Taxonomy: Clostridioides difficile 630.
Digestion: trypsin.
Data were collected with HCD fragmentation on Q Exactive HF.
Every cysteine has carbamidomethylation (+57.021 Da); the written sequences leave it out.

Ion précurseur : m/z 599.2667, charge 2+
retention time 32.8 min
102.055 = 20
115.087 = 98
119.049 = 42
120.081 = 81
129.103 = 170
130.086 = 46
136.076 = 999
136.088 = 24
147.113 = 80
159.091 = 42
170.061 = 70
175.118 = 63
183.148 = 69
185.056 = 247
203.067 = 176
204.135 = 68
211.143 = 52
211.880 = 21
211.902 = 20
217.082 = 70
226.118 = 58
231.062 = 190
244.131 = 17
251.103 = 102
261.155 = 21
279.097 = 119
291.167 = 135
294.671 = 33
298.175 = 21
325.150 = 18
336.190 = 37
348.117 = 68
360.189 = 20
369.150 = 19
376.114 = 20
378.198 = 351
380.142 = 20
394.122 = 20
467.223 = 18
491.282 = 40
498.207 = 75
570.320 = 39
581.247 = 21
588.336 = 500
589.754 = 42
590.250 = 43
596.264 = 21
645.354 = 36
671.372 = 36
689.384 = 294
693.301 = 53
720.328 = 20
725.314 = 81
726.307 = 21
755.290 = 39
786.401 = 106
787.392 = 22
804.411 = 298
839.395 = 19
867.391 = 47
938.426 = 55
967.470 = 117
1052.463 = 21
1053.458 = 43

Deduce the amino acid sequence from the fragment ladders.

The precursor ion (m/z 599.2667, charge 2+) has a neutral mass of 1196.519 Da.

From the C-terminus, the y series, with water plus one proton (19.018) as its origin:
y1 147.113: +128.095 = K
y2 204.135: +57.022 = G
y3 291.167: +87.032 = S
y4 378.198: +87.031 = S
y5 491.282: +113.084 = L/I
y6 588.336: +97.054 = P
y7 689.384: +101.048 = T
y8 804.411: +115.027 = D
y9 967.470: +163.059 = Y
MH+ minus the last y ion: 230.06 = perhaps D + D

b series, reading in from the N-terminus, initial value a proton (1.007):
b2 231.062: +230.055 = perhaps D + D
b3 394.122: +163.060 = Y

Combined: [gap 230.055]YDTPLSSGK. These steps give only the mass of each gap. Leu and Ile weigh the same, so both are written L.

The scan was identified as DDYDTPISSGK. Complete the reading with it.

230.055 Da is DD, whose residues add up to 230.054.
The whole peptide comes to 1196.520 Da, against 1196.519 measured.

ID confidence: high
Explained peaks: 147.11 (y1 +K), 204.14 (y2 +G), 291.17 (y3 +S), 378.20 (y4 +S), 491.28 (y5 +I), 588.34 (y6 +P), 294.67 (y6++), 689.38 (y7 +T), 804.41 (y8 +D), 967.47 (y9 +Y), 231.06 (b2 +DD), 394.12 (b3 +Y), 129.10 (y1-H2O), 130.09 (y1-NH3), 360.19 (y4-H2O), 570.32 (y6-H2O), 671.37 (y7-H2O), 336.19 (y7-H2O++), 786.40 (y8-H2O), 787.39 (y8-NH3), 376.11 (b3-H2O), 203.07 (a2), 183.15 (internal-PI-CO), 211.14 (internal-PI), 217.08 (internal-DT), 251.10 (internal-DY-CO), 279.10 (internal-DY), 298.18 (internal-PIS), 136.08 (imm. Y)